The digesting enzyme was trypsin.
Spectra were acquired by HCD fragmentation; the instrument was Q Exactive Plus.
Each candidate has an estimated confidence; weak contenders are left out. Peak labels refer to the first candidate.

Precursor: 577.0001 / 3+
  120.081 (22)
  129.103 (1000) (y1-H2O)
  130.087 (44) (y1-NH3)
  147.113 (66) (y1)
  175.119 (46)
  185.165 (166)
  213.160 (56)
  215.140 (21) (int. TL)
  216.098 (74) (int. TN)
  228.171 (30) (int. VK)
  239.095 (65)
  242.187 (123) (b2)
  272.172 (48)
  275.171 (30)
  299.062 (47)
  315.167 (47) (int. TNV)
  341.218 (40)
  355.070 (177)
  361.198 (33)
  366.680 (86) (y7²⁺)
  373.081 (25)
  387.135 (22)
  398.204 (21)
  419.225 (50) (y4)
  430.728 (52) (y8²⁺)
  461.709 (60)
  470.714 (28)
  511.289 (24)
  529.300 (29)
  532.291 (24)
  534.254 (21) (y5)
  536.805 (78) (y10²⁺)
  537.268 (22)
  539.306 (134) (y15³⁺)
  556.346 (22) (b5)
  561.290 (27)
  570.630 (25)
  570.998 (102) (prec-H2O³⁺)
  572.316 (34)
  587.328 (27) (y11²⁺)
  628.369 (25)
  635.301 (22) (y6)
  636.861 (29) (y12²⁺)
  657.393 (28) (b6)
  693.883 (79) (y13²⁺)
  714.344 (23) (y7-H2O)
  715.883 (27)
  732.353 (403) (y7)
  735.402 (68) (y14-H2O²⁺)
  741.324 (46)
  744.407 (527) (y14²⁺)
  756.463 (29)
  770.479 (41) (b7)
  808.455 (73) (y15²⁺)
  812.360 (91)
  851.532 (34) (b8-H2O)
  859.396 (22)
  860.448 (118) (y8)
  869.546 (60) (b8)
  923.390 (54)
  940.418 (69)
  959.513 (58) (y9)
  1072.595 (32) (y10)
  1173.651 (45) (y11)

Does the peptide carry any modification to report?
None.

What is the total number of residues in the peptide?
The peptide is 16 residues long.

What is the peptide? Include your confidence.
LKTNVTLVKPTDNSAK
Estimated confidence: confident, 99%
Probably mixed in: VIQAGM[Oxidation]FDQK/2 at m/z 576.79, with b2 213.160 | y2 275.171 | b3 341.218 | y4 537.268 | y6 741.324 | y7 812.360 | y8 940.418